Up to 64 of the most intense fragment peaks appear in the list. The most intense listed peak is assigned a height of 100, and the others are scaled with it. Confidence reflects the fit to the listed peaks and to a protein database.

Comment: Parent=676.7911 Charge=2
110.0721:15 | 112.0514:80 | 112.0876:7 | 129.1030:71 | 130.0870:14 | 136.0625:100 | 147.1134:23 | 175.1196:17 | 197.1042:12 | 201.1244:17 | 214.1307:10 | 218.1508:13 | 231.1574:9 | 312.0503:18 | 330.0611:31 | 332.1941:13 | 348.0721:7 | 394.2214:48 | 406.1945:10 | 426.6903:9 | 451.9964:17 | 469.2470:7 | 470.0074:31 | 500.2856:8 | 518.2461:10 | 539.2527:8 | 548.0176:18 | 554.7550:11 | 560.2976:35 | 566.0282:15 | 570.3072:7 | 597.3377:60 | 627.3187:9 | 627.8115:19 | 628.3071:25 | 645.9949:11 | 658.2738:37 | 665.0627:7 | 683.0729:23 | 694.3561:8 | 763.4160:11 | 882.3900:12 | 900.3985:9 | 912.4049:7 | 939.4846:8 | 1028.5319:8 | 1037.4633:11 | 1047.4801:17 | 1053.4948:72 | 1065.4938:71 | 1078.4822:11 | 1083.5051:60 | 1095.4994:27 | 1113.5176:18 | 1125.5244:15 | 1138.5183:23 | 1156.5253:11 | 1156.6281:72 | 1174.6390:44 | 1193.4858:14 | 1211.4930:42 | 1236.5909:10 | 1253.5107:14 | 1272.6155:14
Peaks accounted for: y1-H2O+ at 129.1030, y6+ at 597.3377, b4-H3PO4+ at 394.2214, b6-H3PO4+ at 658.2738, y1+ at 147.1134, parent-H3PO4++ at 627.8115, y2-NH3+ at 201.1244, y1-NH3+ at 130.0870, y2+ at 218.1508, y3+ at 332.1941, b11-H3PO4++ at 554.7550, b10-H3PO4+ at 1037.4633, y8-H3PO4+ at 763.4160, b8-H3PO4++ at 426.6903, y5+ at 500.2856, imm R-NH3 at 112.0876
Possible peptides:
1) GPRT[Phospho]PS[Phospho]PPANAK [confident]
Modified residues: phosphorylation on T4 and phosphorylation on S6
Chemical formula: C51H87N17O22P2
Calculated monoisotopic mass: 1351.5687 Da
Error: -0.8 ppm
Share of listed intensity explained: 25%
Stretches of unproven order: G1-S6, P8-A9

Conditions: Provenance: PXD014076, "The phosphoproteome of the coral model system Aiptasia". The sample comes from Exaiptasia diaphana. Recorded for this sample: material: whole anemones; extract: TiO2 phosphopeptide enrichment after high pH fractionation. Protein cleavage by trypsin. Charge deconvolution was applied to those fragments whose charge was readable.